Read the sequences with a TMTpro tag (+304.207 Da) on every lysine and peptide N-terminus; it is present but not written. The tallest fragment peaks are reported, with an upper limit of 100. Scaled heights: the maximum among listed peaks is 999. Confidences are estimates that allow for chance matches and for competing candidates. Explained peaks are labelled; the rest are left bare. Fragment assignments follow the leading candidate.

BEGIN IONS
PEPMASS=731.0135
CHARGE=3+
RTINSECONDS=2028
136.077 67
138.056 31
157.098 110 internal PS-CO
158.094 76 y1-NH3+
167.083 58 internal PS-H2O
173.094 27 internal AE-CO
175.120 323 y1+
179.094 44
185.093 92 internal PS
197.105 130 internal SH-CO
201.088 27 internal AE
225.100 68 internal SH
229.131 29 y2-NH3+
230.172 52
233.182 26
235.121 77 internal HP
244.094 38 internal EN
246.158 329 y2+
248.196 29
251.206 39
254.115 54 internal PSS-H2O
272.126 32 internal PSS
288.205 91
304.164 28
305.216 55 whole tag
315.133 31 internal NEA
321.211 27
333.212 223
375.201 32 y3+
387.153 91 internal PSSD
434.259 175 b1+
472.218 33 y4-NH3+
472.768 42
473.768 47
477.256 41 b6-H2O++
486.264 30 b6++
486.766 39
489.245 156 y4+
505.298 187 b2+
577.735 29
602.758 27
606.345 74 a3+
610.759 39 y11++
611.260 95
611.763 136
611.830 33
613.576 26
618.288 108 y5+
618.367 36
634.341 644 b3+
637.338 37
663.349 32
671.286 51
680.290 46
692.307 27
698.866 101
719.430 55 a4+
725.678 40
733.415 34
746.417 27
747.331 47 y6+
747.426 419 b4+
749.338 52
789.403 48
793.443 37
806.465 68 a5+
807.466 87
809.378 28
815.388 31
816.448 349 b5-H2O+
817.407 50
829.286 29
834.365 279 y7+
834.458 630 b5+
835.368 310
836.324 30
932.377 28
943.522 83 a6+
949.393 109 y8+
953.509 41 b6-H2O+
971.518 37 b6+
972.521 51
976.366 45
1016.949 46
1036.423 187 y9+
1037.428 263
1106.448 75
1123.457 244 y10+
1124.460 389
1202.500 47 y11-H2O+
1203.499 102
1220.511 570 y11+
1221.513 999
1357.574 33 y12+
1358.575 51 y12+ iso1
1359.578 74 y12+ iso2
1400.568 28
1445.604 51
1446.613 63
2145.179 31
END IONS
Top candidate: EAELSHPSSDSEENEAR, near certain, 99%
PTMs: only the fixed ones | Precursor error: +8.6 ppm | Matched intensity: 59% | Protein match: Transient receptor potential cation channel subfamily M member 3 (Trpm3, J9SQF3) | Location: 1612-1628 | Protein's organism: Mus musculus | Order taken from the database: none

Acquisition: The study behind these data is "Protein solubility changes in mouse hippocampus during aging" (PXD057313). Taxonomy: Mus musculus. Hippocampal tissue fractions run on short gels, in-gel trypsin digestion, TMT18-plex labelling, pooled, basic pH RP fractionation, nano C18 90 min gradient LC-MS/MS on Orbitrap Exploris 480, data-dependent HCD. Recorded for this sample: run type: fraction series; material: hippocampus; fraction: 9. The protease here was trypsin. Instrument: Orbitrap Exploris 480, HCD.